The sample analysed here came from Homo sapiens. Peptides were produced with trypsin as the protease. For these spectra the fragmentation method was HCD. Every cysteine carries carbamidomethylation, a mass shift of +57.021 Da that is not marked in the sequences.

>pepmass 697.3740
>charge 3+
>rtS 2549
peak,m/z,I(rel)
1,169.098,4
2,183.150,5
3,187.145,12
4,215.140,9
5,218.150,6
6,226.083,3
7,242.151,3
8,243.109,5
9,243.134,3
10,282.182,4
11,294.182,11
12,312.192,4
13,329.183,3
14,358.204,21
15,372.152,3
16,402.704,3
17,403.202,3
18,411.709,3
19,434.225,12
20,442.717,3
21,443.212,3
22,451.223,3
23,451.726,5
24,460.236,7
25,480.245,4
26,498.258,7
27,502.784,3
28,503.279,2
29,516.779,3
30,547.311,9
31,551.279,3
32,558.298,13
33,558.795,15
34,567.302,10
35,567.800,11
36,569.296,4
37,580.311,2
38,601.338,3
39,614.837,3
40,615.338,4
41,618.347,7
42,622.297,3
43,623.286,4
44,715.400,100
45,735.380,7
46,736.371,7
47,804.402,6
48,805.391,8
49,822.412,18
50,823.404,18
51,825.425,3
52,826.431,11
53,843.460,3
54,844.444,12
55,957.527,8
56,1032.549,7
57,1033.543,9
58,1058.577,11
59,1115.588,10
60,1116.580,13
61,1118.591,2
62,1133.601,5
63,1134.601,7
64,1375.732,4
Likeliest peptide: NQEIHLSPITLQ(+0.98)PALSEAK
Confidence in the match: firm, 99%
Modified residues: deamidation on Q12; Theoretical neutral mass: 2089.1055 Da; Mass error: -2.6 ppm; Matched intensity: 86%; Backbone bonds with an ion: 14 of 18; Precursor neutral mass: 2089.100 Da; Order not fixed by the main ion series: N1-Q2, I4-H5, S16-E17, A18-K19
Fragment annotation: 169.098 (int. PA), 187.145 (int. IT-CO), 215.140 (int. IT), 218.150 (y2), 226.083 (b2-NH3), 243.109 (b2), 243.134 (int. EI), 282.182 (int. PAL), 294.182 (int. PIT-H2O), 312.192 (int. PIT), 329.183 (y3-H2O), 358.204 (y7^2), 372.152 (b3), 402.704 (b7-H2O^2), 411.709 (b7^2), 434.225 (y4), 451.726 (b8-NH3^2), 460.236 (b8^2), 498.258 (int. PALSE), 516.779 (b9^2), 547.311 (y5), 558.298 (b10-H2O^2), 558.795 (b10-H2O^2 13C), 567.302 (b10^2), 567.800 (b10^2 13C), 569.296 (int. PALSEA), 614.837 (b11-H2O^2), 615.338 (b11-H2O^2 13C), 618.347 (y6), 622.297 (b5), 715.400 (y7), 735.380 (b6), 804.402 (b7-H2O), 805.391 (b7-NH3), 822.412 (b7), 826.431 (y8-H2O), 844.444 (y8), 957.527 (y9), 1032.549 (b9), 1033.543 (b9 13C), 1058.577 (y10), 1115.588 (b10-H2O), 1116.580 (b10-NH3), 1133.601 (b10), 1134.601 (b10 13C), 1375.732 (b12)